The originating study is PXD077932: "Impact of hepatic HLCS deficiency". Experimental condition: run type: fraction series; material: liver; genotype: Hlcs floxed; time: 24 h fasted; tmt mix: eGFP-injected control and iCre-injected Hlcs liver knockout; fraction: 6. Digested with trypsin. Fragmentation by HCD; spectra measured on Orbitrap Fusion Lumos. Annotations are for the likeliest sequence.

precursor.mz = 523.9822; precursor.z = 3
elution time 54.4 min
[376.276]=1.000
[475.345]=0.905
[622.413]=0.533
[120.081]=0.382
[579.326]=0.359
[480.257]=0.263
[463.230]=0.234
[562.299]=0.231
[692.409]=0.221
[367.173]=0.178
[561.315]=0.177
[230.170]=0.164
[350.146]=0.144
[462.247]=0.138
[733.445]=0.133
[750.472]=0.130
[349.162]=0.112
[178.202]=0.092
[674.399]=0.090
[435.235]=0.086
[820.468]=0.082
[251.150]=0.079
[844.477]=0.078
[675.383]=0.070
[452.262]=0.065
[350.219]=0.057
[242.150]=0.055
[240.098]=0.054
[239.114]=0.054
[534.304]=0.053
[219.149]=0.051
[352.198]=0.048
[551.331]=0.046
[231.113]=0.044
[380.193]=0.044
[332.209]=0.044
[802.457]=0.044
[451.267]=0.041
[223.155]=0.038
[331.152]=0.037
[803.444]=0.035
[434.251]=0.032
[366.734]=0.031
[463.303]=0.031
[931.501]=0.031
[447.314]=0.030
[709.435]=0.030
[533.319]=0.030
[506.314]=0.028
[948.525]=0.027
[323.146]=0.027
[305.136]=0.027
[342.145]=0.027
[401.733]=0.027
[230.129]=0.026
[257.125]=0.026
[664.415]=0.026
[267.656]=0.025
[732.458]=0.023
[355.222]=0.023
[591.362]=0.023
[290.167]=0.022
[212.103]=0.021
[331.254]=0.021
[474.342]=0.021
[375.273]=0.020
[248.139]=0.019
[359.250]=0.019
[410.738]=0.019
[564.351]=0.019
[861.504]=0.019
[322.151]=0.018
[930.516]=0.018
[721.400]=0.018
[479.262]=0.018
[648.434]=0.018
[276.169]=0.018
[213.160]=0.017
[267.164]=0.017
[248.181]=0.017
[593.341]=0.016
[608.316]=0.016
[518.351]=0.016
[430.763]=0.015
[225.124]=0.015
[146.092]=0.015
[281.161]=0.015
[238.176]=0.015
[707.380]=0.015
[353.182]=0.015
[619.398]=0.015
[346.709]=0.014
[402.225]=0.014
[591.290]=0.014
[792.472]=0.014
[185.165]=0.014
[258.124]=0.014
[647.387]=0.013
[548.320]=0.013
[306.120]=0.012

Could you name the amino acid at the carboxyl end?
Lysine (K).

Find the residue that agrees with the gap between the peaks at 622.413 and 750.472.
The residue mass of glutamine (Q) is 128.059, which matches the gap of 128.059.

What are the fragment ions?
y1 +K(tmt) 376.276
y2 +V 475.345
y2^2+ 238.176
y3 +F 622.413
y4 +Q 750.472
b3 +QTH 367.173
b4 +L 480.257
b5 +V 579.326
b5^2+ 290.167
b6 +L 692.409
b6^2+ 346.709
b7 +Q 820.468
b7^2+ 410.738
b8 +Q 948.525
y1-NH3 359.250
y4-H2O 732.458
y4-NH3 733.445
y5-NH3 861.504
b2-H2O 212.103
b3-H2O 349.162
b3-NH3 350.146
b4-H2O 462.247
b4-NH3 463.230
b5-H2O 561.315
b5-NH3 562.299
b5-H2O^2+ 281.161
b6-H2O 674.399
b6-NH3 675.383
b7-H2O 802.457
b7-NH3 803.444
b7-H2O^2+ 401.733
b7-NH3^2+ 402.225
b8-H2O 930.516
b8-NH3 931.501
a4 452.262
a5 551.331
a6 664.415
a7 792.472
internal LV-CO 185.165
internal LV 213.160
internal HL-CO 223.155
internal TH 239.114
internal LQ 242.150
internal HL 251.150
internal QQ 257.125
internal HLV 350.219
internal THL 352.198
internal THLV 451.267
internal HLVL 463.303
imm(F) 120.081
intact tag 230.170

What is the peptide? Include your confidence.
{"QTHLVLQQFVK(tmt)": 0.99}

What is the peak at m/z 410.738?
The annotation at m/z 410.738 is b7^2+, which stands for the first 7 residues (QTHLVLQ), charge 2+.